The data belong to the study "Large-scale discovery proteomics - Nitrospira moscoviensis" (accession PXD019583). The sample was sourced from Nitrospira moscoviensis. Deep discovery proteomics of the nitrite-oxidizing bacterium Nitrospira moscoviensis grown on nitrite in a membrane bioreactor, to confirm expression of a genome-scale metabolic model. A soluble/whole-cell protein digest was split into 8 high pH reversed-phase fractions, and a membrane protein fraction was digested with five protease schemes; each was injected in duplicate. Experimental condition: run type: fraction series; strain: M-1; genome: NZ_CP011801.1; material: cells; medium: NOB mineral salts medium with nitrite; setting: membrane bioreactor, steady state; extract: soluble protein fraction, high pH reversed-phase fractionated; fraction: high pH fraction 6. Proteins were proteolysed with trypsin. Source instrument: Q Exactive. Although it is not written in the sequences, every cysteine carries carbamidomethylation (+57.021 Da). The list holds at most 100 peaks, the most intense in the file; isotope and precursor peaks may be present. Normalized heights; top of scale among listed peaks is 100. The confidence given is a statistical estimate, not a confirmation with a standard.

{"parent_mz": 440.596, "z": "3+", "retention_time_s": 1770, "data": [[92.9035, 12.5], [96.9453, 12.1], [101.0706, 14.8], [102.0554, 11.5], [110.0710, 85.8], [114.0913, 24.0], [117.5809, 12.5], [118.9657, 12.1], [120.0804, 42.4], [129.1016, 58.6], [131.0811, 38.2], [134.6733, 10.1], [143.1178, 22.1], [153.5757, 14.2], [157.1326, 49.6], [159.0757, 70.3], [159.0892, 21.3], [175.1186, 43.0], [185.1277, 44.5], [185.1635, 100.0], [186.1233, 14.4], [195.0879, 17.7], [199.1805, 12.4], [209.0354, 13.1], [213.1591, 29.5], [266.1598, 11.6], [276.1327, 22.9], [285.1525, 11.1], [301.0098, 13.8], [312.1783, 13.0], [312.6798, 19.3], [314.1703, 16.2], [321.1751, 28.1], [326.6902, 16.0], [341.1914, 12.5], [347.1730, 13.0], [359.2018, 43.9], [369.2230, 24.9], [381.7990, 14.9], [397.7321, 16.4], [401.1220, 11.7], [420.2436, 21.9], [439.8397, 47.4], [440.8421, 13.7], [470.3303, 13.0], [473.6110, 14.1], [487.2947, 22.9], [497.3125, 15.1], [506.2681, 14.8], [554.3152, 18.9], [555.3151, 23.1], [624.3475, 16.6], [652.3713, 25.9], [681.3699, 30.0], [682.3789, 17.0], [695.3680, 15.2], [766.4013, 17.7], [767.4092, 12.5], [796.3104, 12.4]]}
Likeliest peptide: VLLAELGHKPSR
Posterior probability: 99%
Mods: none
Molecular formula: C59H102N18O16
Monoisotopic mass: 1318.7721 Da
Intensity explained: 34%
Bonds covered: 7 of 11
Precursor neutral mass: 1318.766 Da
Stretches of unproven order: V1-L2, L3-E5, P10-S11
Matched peaks: 102.0554: Imm-E; 110.0710: Imm-H; 175.1186: y1; 185.1635: a2; 213.1591: b2; 312.6798: y5 2+; 314.1703: LAE internal; 341.1914: y6 2+; 359.2018: y3; 397.7321: y7 2+; 487.2947: y4; 554.3152: y10 2+; 624.3475: y5; 681.3699: y6; 682.3789: y6 13C
Another precursor seems to contribute: IAFQVSSK [z=2] - 185.1277: b2; 321.1751: y3; 420.2436: y4; 695.3680: y6; 766.4013: y7